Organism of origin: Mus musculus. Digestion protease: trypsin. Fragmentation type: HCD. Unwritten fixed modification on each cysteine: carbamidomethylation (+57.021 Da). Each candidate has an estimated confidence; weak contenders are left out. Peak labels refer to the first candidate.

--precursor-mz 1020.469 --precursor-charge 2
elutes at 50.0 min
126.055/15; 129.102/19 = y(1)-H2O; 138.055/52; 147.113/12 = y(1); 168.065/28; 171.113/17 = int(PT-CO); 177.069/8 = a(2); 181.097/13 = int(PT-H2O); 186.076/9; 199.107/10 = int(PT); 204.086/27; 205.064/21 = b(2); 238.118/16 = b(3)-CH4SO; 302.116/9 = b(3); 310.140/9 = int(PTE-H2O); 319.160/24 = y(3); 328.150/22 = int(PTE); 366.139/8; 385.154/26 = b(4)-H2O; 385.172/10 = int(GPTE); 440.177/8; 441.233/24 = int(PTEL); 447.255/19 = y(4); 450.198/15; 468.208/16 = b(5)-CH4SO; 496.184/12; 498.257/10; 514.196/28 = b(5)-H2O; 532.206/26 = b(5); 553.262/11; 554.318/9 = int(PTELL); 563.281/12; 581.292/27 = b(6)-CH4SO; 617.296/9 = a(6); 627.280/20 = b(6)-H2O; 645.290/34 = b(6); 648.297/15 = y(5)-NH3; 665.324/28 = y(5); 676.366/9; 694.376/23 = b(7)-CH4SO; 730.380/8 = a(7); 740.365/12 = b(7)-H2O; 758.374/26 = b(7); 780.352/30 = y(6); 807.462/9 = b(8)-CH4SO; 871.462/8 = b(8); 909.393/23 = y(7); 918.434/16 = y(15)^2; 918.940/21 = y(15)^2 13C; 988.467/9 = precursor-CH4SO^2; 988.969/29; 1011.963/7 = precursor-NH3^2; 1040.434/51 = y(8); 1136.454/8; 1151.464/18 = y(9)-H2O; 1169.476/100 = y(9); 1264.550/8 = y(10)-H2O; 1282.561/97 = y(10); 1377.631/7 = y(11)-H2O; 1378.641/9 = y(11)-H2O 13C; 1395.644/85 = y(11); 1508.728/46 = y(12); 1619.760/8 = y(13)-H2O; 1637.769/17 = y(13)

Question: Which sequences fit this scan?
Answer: M(ox)GPTELLIEMEDW(diox)KGDK - 0.90